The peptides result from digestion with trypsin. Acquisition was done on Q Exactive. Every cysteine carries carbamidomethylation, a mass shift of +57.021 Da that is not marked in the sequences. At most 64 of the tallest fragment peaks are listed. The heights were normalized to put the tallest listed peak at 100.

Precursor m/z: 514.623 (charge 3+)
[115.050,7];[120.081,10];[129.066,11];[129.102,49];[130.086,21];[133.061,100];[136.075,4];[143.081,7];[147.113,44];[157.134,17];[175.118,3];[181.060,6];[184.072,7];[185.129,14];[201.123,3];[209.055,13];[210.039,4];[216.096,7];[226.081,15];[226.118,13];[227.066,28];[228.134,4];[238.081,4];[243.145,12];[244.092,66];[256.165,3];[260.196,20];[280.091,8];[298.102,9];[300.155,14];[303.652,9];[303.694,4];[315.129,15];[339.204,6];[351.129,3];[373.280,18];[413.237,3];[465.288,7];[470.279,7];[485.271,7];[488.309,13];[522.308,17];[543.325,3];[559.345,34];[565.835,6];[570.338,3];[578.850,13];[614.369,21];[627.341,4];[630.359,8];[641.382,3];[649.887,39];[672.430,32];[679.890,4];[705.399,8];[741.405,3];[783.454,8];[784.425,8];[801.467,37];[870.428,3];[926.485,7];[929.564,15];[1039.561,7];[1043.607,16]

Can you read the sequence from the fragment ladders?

With a charge of 3+, the precursor at m/z 514.623 amounts to 1540.847 Da as a neutral molecule.

Beginning at water plus a proton (19.018), read the y ions from the C-terminus:
y1 147.113: +128.095 = K
y2 260.196: +113.083 = L/I
y3 373.280: +113.084 = L/I
y4 488.309: +115.029 = D
y5 559.345: +71.036 = A
y6 672.430: +113.085 = L/I
y7 801.467: +129.037 = E
y8 929.564: +128.097 = K
y9 1043.607: +114.043 = N
Delta mass, final y ion to intact peptide (MH+): 498.25 = a gap of unknown composition

b fragments, read from the N-terminus, starting with one proton (1.007):
b2 244.092: +243.085 = tentatively D + Q, or E + N, or G + W, order unknown
b3 315.129: +71.037 = A
b ion 870.428: +555.299 = a gap of unknown composition

Joining the ladders at b 315.129 and y 1043.607: 184.13 = tentatively A + L/I, order unknown

That gives (243.085 Da)A(184.13 Da)NKELADLLK; these steps do not settle the rest. Mass does not tell L from I, so L stands for either.

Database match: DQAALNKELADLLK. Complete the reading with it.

The gap of 243.085 is DQ, calculated 243.086.
The gap of 184.13 is AL, calculated 184.121.
Peptide mass: 1540.846 Da (calculated).

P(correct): 99%
Peak labels: y(1)-H2O at 129.102 | y(1)-NH3 at 130.086 | int(AA) at 143.081 | y(1) at 147.113 | int(AL-CO) at 157.134 | int(AL) at 185.129 | a(2) at 216.096 | b(2)-H2O at 226.081 | b(2)-NH3 at 227.066 | int(LN) at 228.134 | int(NK) at 243.145 | b(2) at 244.092 | int(AAL) at 256.165 | y(2) at 260.196 | b(3)-NH3 at 298.102 | int(LAD) at 300.155 | b(3) at 315.129 | y(3) at 373.280 | int(LADL) at 413.237 | y(8)++ at 465.288 | int(LNKE) at 485.271 | y(4) at 488.309 | y(9)++ at 522.308 | y(5) at 559.345 | y(10)-NH3++ at 570.338 | y(10)++ at 578.850 | y(11)++ at 614.369 | y(12)++ at 649.887 | y(6) at 672.430 | y(13)-NH3++ at 705.399 | y(7)-H2O at 783.454 | y(7) at 801.467 | b(8) at 870.428 | y(8) at 929.564 | y(9) at 1043.607